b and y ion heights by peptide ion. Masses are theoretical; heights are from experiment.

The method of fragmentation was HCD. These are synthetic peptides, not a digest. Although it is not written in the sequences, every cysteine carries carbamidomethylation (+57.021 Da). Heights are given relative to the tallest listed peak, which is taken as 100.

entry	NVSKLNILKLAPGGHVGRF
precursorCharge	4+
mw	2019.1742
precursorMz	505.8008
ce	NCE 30
#mz	Height	Ion
166.086	30	y1
214.119	12	b2
301.151	3	b3
308.172	9	y5++
322.187	3	y2
336.682	3	y6++
365.193	6	y7++
379.209	18	y3
380.221	6	y11+++
413.720	100	y8++
417.916	1	y12+++
449.238	22	y9++
469.289	4	b14+++
478.277	24	y4
493.625	3	y14+++
505.780	9	y10++
531.319	5	y15+++
542.330	2	b5
569.828	15	y11++
574.018	4	y16+++
603.028	20	y17+++
615.336	4	y5
626.370	7	y12++
636.051	1	y18+++
656.373	7	b6
672.358	4	y6
682.912	2	y13++
729.379	13	y7
739.933	7	y14++
769.457	7	b7
796.475	9	y15++
826.432	47	y8
897.469	12	y9
1010.553	7	y10

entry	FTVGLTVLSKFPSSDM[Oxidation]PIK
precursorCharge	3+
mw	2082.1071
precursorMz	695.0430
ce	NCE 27
#mz	Height	Ion
147.113	16	y1
249.123	50	b2
445.718	26	y8++
619.312	19	y5
683.358	40	y12++
732.892	27	y13++
783.416	48	y14++
839.958	19	y15++
868.469	97	y16++
890.429	49	y8
918.003	100	y17++
968.527	22	y18++
969.008	30	b18++
1037.497	23	y9

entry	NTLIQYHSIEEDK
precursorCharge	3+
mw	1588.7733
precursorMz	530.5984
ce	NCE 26
#mz	Height	Ion
147.113	5	y1
216.098	25	b2
262.140	13	y2
329.182	6	b3
391.182	3	y3
429.204	6	y7++
442.266	1	b4
510.735	13	y8++
520.225	3	y4
574.765	30	y9++
631.307	100	y10++
633.309	4	y5
687.849	96	y11++
720.341	14	y6
738.372	17	y12++
857.400	9	y7
1020.463	12	y8
1148.522	6	y9
1261.606	1	y10

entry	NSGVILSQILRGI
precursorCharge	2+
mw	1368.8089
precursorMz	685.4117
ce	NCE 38
#mz	Height	Ion
132.102	1	y1
189.123	1	y2
202.082	89	b2
259.104	83	b3
345.224	17	y3
358.172	40	b4
458.309	14	y4
471.256	7	b5
571.393	13	y5
584.340	1	b6
699.451	15	y6
786.483	81	y7
899.567	89	y8
1012.651	100	y9
1111.720	10	y10
1168.741	22	y11
1255.773	2	y12

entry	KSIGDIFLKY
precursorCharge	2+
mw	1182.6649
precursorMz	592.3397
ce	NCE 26
#mz	Height	Ion
182.081	9	y1
216.134	6	b2
310.176	32	y2
329.218	5	b3
381.213	1	b7++
386.240	2	b4
423.260	7	y3
501.267	10	b5
501.803	9	b9++
570.329	6	y4
614.351	10	b6
683.413	8	y5
761.419	26	b7
798.440	2	y6
855.461	12	y7
874.503	100	b8
968.545	14	y8
1002.598	8	b9
1055.577	35	y9

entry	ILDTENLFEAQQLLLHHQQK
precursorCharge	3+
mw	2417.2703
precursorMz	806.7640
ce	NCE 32
#mz	Height	Ion
147.113	10	y1
227.175	100	b2
275.171	17	y2
339.178	12	y5++
342.202	46	b3
403.230	27	y3
443.250	8	b4
452.262	5	y7++
540.289	79	y4
572.293	8	b5
636.862	4	y10++
672.381	30	y11++
677.348	89	y5
686.336	14	b6
736.902	29	y12++
790.432	60	y6
799.420	6	b7
810.436	80	y13++
866.978	37	y14++
903.516	53	y7
924.000	49	y15++
988.521	33	y16++
1016.600	39	y8
1039.045	41	y17++
1096.558	98	y18++
1144.659	31	y9
1153.100	29	y19++
1272.717	20	y10
1343.754	40	y11
1472.797	33	y12
1619.865	26	y13

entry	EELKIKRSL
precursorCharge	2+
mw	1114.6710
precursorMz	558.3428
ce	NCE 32
#mz	Height	Ion
132.102	7	y1
259.092	44	b2
372.177	5	b3
372.758	28	y6++
375.235	15	y3
429.300	57	y7++
449.279	7	b7++
492.795	31	b8++
493.821	11	y8++
503.330	64	y4
613.356	6	b5
616.414	100	y5
744.509	58	y6
857.593	27	y7
986.636	2	y8

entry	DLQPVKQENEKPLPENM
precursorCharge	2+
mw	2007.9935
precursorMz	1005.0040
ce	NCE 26
#mz	Height	Ion
229.118	11	b2
264.101	7	y2
357.177	18	b3
454.230	6	b4
490.197	89	y4
553.298	7	b5
700.333	39	y6
703.867	3	b12++
728.859	8	y12++
760.409	6	b13++
809.452	6	b7
826.919	100	y14++
828.428	9	y7
873.457	17	b15++
890.949	10	y15++
930.479	17	b16++
938.494	5	b8
947.491	24	y16++
1071.514	7	y9
1181.580	10	b10
1200.557	5	y10
1309.675	19	b11
1328.615	9	y11
1456.710	3	y12
1519.812	11	b13

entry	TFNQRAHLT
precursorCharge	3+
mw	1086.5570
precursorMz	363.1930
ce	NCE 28
#mz	Height	Ion
120.066	16	y1
221.126	100	y4++
233.150	17	y2
249.123	6	b2
324.167	1	b5++
359.685	1	b6++
363.206	5	y6++
370.208	9	y3
420.228	54	y7++
428.215	5	b7++
441.246	2	y4
484.757	6	b8++
493.762	25	y8++
597.347	6	y5
647.326	2	b5
718.363	4	b6
725.405	7	y6
839.448	6	y7
855.422	2	b7

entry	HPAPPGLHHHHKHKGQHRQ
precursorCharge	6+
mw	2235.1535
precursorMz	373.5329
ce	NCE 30
#mz	Height	Ion
147.076	16	y1
235.119	62	b2
306.156	100	b3
385.880	10	y9+++
403.209	15	b4
404.217	7	b8++
431.566	8	y10+++
440.236	12	y3
445.739	9	y7++
477.252	11	y11+++
509.786	6	y8++
522.938	9	y12+++
568.295	11	y4
578.316	18	y9++
579.640	24	y14+++
625.316	42	y5
646.845	15	y10++
715.375	17	y11++
753.411	17	y6
890.470	11	y7
1018.565	7	y8